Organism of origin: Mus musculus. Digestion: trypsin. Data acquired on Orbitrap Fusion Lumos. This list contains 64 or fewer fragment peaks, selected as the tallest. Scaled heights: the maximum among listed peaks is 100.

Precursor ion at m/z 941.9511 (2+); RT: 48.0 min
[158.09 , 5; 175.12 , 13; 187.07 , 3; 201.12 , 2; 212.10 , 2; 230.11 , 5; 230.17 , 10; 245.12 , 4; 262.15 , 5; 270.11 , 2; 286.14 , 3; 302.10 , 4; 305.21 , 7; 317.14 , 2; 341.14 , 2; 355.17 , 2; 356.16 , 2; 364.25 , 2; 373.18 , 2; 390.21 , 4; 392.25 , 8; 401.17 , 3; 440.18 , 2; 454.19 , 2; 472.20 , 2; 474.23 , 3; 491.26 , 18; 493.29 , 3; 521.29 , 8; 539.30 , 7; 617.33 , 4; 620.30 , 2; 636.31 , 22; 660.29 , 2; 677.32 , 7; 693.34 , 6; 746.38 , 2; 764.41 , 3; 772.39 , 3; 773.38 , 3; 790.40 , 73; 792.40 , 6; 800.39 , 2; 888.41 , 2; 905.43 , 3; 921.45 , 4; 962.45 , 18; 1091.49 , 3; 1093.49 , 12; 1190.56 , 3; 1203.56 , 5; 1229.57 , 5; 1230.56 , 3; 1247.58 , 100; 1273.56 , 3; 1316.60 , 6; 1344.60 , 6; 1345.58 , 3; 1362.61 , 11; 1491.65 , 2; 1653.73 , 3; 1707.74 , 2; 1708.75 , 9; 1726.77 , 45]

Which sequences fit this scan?
[+304.2071]-SEDGVEGDLGETQSR
Assignment confidence: 99%
Could also be: -

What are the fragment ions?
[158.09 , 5 y1-NH3; 175.12 , 13 y1; 187.07 , 3 int. EG; 201.12 , 2 ?; 212.10 , 2 int. TQ-H2O; 230.11 , 5 int. TQ; 230.17 , 10 ?; 245.12 , 4 y2-NH3; 262.15 , 5 y2; 270.11 , 2 ?; 286.14 , 3 ?; 302.10 , 4 int. EDG; 305.21 , 7 cleaved tag; 317.14 , 2 int. TQS; 341.14 , 2 ?; 355.17 , 2 ?; 356.16 , 2 ?; 364.25 , 2 a1; 373.18 , 2 y3-NH3; 390.21 , 4 y3; 392.25 , 8 b1; 401.17 , 3 int. EDGV; 440.18 , 2 ?; 454.19 , 2 ?; 472.20 , 2 ?; 474.23 , 3 y4-NH3; 491.26 , 18 y4; 493.29 , 3 a2; 521.29 , 8 b2; 539.30 , 7 ?; 617.33 , 4 ?; 620.30 , 2 y5; 636.31 , 22 b3; 660.29 , 2 y6-NH3; 677.32 , 7 y6; 693.34 , 6 b4; 746.38 , 2 ?; 764.41 , 3 a5; 772.39 , 3 y7-H2O; 773.38 , 3 y7-NH3; 790.40 , 73 y7; 792.40 , 6 b5; 800.39 , 2 ?; 888.41 , 2 y8-NH3; 905.43 , 3 y8; 921.45 , 4 b6; 962.45 , 18 y9; 1091.49 , 3 y10; 1093.49 , 12 b8; 1190.56 , 3 y11; 1203.56 , 5 ?; 1229.57 , 5 y12-H2O; 1230.56 , 3 y12-NH3; 1247.58 , 100 y12; 1273.56 , 3 ?; 1316.60 , 6 ?; 1344.60 , 6 y13-H2O; 1345.58 , 3 y13-NH3; 1362.61 , 11 y13; 1491.65 , 2 y14; 1653.73 , 3 ?; 1707.74 , 2 ?; 1708.75 , 9 ?; 1726.77 , 45 ?]

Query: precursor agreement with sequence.
Since the calculated m/z is 941.9511, the error works out to 0.0 ppm.

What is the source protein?
AHNAK nucleoprotein (Ahnak, E9Q616), residues 136 to 150.